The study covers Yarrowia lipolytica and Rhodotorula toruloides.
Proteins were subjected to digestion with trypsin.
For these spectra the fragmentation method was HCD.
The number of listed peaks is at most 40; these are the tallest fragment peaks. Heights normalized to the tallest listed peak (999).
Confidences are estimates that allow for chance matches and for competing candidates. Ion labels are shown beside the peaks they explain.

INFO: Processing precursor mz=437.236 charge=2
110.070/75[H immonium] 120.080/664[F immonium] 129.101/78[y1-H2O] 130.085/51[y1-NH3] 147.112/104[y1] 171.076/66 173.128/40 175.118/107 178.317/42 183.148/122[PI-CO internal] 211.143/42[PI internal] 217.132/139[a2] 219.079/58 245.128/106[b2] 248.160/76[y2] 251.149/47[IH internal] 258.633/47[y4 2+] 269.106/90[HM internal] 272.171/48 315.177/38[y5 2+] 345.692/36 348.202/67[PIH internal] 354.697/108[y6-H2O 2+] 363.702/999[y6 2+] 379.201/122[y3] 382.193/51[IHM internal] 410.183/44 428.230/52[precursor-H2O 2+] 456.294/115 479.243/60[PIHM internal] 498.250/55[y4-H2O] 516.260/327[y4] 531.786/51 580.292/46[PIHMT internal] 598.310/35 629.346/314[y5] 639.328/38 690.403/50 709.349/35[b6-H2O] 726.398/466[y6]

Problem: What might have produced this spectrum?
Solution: FPIHMTK, probability 99%